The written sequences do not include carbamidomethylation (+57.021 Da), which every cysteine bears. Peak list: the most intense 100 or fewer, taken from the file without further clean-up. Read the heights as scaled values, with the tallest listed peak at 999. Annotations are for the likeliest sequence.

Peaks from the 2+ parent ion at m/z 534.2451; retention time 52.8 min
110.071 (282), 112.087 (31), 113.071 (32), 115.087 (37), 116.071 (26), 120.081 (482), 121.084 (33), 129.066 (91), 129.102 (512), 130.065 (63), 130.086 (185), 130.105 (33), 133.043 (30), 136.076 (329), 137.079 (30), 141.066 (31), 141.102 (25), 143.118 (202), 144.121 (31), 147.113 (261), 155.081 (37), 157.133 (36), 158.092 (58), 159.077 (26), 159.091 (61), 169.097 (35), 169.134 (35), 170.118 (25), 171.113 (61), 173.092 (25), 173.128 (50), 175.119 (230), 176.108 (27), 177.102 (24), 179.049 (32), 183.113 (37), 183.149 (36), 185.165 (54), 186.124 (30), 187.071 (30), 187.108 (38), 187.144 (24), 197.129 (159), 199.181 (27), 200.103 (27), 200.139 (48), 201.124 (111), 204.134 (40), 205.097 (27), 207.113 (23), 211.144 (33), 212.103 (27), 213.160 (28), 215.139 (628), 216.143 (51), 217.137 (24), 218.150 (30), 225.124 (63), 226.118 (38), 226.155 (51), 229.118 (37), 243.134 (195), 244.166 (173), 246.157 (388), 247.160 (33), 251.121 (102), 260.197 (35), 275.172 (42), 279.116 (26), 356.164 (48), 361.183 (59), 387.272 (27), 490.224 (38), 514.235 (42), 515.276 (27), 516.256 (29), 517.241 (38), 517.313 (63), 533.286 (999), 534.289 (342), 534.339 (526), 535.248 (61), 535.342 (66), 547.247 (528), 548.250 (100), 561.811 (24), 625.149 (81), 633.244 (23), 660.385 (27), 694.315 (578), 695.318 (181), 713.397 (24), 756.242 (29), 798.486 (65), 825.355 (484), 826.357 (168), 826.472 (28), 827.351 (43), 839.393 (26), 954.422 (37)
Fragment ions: a2 at 215.14 | y6 at 694.32 | y5 at 547.25 | y7 at 825.36 | imm F at 120.08 | y2 at 246.16 | y1 at 175.12 | b2 at 243.13 | y6 isotope at 695.32 | y7 isotope at 826.36 | internal MF-CO at 251.12 | y5 isotope at 548.25 | b2-H2O at 225.12 | y3 at 361.18 | y1-NH3 at 158.09 | a2 isotope at 216.14 | b3-H2O at 356.16 | y4 at 490.22 | imm F isotope at 121.08 | y2 isotope at 247.16 | imm R-NH3 at 112.09 | internal GE at 187.07 | internal FG at 205.10 | internal MF at 279.12 | internal GE-CO at 159.08 | internal FG-CO at 177.10
ID: EIMFGEDAR
Assignment confidence: confident
Not ruled out: none found
PTMs: none
Error: +0.3 ppm
Share of listed intensity explained: 42%
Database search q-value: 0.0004
Neutral mass: 1066.476 Da
Residues the ladder does not order: E1-I2

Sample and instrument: Digested with trypsin. The fragmentation method was HCD, and the measurements were made on Orbitrap Exploris 480.